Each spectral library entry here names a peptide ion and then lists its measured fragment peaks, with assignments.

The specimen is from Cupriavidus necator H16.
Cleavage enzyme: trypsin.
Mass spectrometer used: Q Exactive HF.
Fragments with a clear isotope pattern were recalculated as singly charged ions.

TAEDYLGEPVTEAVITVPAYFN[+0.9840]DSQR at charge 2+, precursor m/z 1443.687
104.596 38;
106.555 38;
106.564 44;
122.443 38;
136.076 92 Imm-Y;
143.434 42;
158.092 38 y1-NH3+;
159.954 39;
169.134 67 PV-CO internal;
171.850 42;
173.093 91 b2+;
173.383 37;
175.119 137 y1+;
189.126 38;
197.128 52 PV internal;
204.181 49;
245.075 52 ED internal;
280.164 43;
302.134 78 b3+;
302.645 43;
305.262 126;
390.210 369 y3+;
417.163 60 b4+;
427.220 60 EPVT internal;
498.256 99 PVTEA internal;
505.237 495 y4+;
562.219 60 b5-H2O+;
597.322 137 PVTEAV internal;
620.264 134 y5+;
1098.487 1000 y9+;
1197.553 98 y10+;
1298.609 201 y11+;
1299.597 85;
1411.666 105 y12+;
1510.732 66 y13+;
2007.977 244 y18+;
2232.239 53
Reliability: confident, 98%

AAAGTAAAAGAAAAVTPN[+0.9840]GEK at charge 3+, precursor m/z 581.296
101.072 64 AG-CO internal;
102.056 47 Imm-E;
110.072 81;
115.087 538 a2+;
120.081 58;
129.066 66 AG internal;
129.103 243 y1-H2O+;
130.086 105 y1-NH3+;
143.082 717 b2+;
143.118 152 AV-CO internal;
147.113 173 y1+;
155.082 93;
169.097 181;
171.113 123 AV internal;
173.129 79 VT-CO internal;
199.108 69 TP internal;
200.103 101 AAG internal;
201.124 94 VT internal;
212.104 113 AGT-H2O internal;
213.088 54 PN[+0.9840] internal;
214.119 201 b3+;
215.139 48;
226.120 87 TAA-H2O internal;
230.114 58 AGT internal;
240.134 64;
242.150 58 AAV internal;
244.130 60 TAA internal;
271.141 102 b4+;
272.161 59 AVT internal;
276.156 46 y2+;
283.140 104;
285.158 49 AAAA internal;
297.157 92;
314.184 44;
327.167 108;
333.177 235 y3+;
342.177 82;
343.429 45;
354.179 86 b5-H2O+;
368.194 64;
372.189 66 b5+;
399.151 91 PN[+0.9840]GE internal;
413.214 134;
417.162 92;
425.216 104 b6-H2O+;
443.226 62 b6+;
448.203 298 y4+;
484.255 62;
496.250 58 b7-H2O+;
514.260 76 b7+;
527.243 255 y5-H2O+;
545.258 1000 y5+;
567.286 60 b8-H2O+;
585.297 92 b8+;
628.298 73 y6-H2O+;
642.331 45;
646.309 260 y6+;
695.351 161 b10-H2O+;
713.357 202 b10+;
745.372 188 y7+;
766.388 90 b11-H2O+;
784.396 105 b11+;
816.411 153 y8+;
887.443 83 y9+
Reliability: confident, 99%